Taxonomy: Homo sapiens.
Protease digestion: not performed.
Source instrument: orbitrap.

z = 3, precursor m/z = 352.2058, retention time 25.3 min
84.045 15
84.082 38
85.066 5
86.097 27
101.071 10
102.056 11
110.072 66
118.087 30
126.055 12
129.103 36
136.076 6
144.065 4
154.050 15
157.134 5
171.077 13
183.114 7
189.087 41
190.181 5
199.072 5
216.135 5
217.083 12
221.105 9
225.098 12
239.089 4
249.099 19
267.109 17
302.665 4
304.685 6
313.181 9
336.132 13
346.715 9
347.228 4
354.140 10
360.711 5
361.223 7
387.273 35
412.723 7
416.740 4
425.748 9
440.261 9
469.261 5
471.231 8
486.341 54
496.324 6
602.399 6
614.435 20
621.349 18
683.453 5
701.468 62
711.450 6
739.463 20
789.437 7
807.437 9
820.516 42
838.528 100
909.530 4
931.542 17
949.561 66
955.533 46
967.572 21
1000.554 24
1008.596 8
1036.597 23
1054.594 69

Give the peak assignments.
118.087: y1 +V, 387.273: y3 +RL, 486.341: y4 +V, 614.435: y5 +K, 701.468: y6 +S, 838.528: y7 +H, 967.572: y8 +E, 217.083: b2 +SE, 354.140: b3 +H, 412.723: b7++, 469.261: b8++ +L, 683.453: y6-H2O, 820.516: y7-H2O, 949.561: y8-H2O, 199.072: b2-H2O, 336.132: b3-H2O, 189.087: a2, 216.135: internal SK, 225.098: internal HS, 249.099: internal EH-H2O, 267.109: internal EH, 84.045: immonium E-H2O, 84.082: immonium K-NH3, 86.097: immonium L/I, 102.056: immonium E, 110.072: immonium H

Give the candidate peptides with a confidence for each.
SEHSKVRLV - 99%

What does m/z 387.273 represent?
The peak at m/z 387.273 belongs to y3, i.e. the last 3 residues (RLV), charge 1+.

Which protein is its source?
DNA repair protein RAD51 homolog 3 (RAD51C, O43502), residues 231 to 239.

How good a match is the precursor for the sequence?
The error is +2.3 ppm, given a calculated m/z of 352.2050.